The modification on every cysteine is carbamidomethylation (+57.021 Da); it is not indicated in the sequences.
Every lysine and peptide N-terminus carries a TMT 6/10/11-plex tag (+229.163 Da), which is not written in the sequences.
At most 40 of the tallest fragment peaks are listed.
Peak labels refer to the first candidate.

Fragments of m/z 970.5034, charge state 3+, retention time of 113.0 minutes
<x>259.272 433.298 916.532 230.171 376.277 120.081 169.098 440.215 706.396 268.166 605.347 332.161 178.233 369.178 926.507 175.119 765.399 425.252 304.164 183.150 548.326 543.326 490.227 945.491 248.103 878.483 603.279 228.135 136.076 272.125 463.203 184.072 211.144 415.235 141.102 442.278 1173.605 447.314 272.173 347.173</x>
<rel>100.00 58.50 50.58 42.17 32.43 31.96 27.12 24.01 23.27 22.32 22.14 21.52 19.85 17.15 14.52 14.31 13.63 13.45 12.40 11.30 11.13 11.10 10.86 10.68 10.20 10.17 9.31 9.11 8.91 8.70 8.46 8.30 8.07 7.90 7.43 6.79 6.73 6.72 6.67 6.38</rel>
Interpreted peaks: 376.28 (y1+), 447.31 (y2+), 945.49 (b6+), 1173.61 (b8+), 120.08 (imm F), 230.17 (tag ion)
Likeliest peptide: MLELDNVELEFEEEALSEIAK
Match confidence: 0.60
Competing matches: DDAPLSIKVFDGIGMDGDGDGK (0.10); something else (0.30)
The evidence is split between these peptides.
Neutral mass: 2908.488 Da

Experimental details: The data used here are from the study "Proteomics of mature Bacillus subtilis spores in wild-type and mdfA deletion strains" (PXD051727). Material from Bacillus subtilis PY79 was analysed. Recorded for this sample: strain: PY79; material: mature spores; extract: high pH reversed-phase peptide fraction; fraction: 3. Proteins were proteolysed with trypsin. MS instrument: Orbitrap Fusion.